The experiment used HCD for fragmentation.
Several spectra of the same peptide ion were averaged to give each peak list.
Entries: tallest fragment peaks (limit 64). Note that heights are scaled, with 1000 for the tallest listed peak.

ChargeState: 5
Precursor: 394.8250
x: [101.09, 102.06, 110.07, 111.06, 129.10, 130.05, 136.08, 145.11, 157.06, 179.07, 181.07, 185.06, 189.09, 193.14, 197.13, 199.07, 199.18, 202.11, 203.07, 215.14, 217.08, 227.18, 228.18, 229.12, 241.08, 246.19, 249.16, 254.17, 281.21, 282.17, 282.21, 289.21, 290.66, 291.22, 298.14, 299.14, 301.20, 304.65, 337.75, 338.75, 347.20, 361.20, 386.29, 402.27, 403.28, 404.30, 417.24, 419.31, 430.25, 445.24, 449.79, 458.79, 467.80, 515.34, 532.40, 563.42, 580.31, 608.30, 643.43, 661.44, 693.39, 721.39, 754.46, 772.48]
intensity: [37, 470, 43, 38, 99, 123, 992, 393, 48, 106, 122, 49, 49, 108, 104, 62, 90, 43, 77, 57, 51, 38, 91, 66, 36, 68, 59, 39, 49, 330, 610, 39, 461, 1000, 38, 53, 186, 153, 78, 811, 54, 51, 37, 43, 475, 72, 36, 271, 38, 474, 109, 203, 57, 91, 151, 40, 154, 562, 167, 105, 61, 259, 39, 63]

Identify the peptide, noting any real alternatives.
* (itraq4)-HYYLLDSEELK(itraq4)K(itraq4) (0.99)

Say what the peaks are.
291.22	y1 +K(itraq4)
563.42	y2 +K(itraq4)
282.21	y2++
338.75	y3++ +L
403.28	y4++ +E
467.80	y5++ +E
282.17	b1 +(itraq4)-H
445.24	b2 +Y
608.30	b3 +Y
304.65	b3++
721.39	b4 +L
361.20	b4++
458.79	y5-H2O++
254.17	a1
580.31	a3
693.39	a4
185.06	int. DS-H2O
189.09	int. SE-CO
199.07	int. SE-H2O
199.18	int. LL-CO
203.07	int. DS
217.08	int. SE
227.18	int. LL
229.12	int. LD
386.29	int. LK(itraq4)
515.34	int. ELK(itraq4)
102.06	imm E
110.07	imm H
136.08	imm Y
145.11	cleaved tag